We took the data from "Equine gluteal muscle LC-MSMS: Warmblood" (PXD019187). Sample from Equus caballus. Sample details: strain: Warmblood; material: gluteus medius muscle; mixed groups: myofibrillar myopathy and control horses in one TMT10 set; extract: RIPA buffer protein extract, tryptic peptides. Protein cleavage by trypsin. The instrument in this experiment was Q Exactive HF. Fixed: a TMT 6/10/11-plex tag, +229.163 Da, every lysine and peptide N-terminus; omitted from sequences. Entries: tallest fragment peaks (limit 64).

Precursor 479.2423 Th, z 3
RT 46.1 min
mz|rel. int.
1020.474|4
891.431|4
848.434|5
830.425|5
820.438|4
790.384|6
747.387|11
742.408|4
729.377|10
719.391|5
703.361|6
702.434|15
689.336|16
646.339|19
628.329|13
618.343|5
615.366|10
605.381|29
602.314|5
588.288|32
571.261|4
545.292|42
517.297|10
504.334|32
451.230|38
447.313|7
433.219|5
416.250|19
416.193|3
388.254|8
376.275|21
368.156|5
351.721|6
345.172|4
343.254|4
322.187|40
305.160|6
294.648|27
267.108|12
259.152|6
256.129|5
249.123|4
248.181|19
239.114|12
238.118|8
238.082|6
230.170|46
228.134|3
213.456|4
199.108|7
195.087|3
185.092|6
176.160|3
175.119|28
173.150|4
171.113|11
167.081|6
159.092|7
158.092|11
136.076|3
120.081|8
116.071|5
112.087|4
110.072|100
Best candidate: WETTTHEFR
Probability: 0.99
Modified residues: only the fixed ones; Mass error: -3.1 ppm; Matched intensity: 70%; Bonds covered: 8 of 8; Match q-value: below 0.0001; Source protein: Transport and golgi organization 2 homolog (TANGO2, H9GZU4); Residues: 318-326; Organism: Equus caballus
Fragment annotation: 110.07 (Imm-H) | 112.09 (Imm-R-NH3) | 120.08 (Imm-F) | 158.09 (y1-NH3) | 159.09 (Imm-W) | 175.12 (y1) | 230.17 (intact tag) | 239.11 (int(TH)) | 267.11 (int(HE)) | 294.65 (y4 2+) | 305.16 (y2-NH3) | 322.19 (y2) | 345.17 (y5 2+) | 368.16 (int(THE)) | 388.25 (a1) | 416.25 (b1) | 433.22 (y3-H2O) | 451.23 (y3) | 517.30 (a2) | 545.29 (b2) | 571.26 (y4-NH3) | 588.29 (y4) | 618.34 (a3) | 628.33 (b3-H2O) | 646.34 (b3) | 689.34 (y5) | 719.39 (a4) | 729.38 (b4-H2O) | 747.39 (b4) | 790.38 (y6) | 820.44 (a5) | 830.43 (b5-H2O) | 848.43 (b5) | 891.43 (y7) | 1020.47 (y8)